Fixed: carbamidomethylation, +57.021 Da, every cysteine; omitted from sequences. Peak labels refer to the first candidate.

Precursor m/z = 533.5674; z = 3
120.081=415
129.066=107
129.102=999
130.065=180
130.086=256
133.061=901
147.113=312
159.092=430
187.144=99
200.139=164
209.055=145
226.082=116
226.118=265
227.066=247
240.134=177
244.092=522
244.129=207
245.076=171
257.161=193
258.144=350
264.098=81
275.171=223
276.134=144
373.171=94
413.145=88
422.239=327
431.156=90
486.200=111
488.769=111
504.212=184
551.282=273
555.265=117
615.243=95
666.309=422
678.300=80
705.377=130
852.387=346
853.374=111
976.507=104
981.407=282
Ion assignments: 147.113 [y1], 275.171 [y2], 422.239 [y3], 551.282 [y4], 666.309 [y5], 852.387 [y6], 555.265 [y8++], 678.300 [y10++], 244.092 [b2], 129.102 [y1-H2O], 130.086 [y1-NH3], 257.161 [y2-H2O], 258.144 [y2-NH3], 226.082 [b2-H2O], 227.066 [b2-NH3], 244.129 [int(DK)], 245.076 [int(DE)], 276.134 [int(FQ)], 373.171 [int(DKE)], 413.145 [int(EWD-H2O)], 431.156 [int(EWD)], 504.212 [int(MDKE)], 120.081 [F immonium], 159.092 [W immonium]
Best hit: DQMDKEWDEFQK
Estimated confidence: 99%
PTMs: none
Theoretical neutral mass: 1597.6719 Da
Source protein: Zinc finger protein 830 (ZNF830, Q96NB3)
Taxon: Homo sapiens
Precursor neutral mass: 1597.680 Da
Order not shown by the fragments: D1-Q2, M3-D4, K5-E6

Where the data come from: The sample was prepared from Homo sapiens. The sample: clinical group: histologically normal; time: adult; material: CD8+ T cells; extract: basic reversed-phase peptide fractionation; method: basic reversed-phase fractionation, LTQ Orbitrap Elite; fraction: 19. Proteolysis: trypsin. Fragmentation by HCD.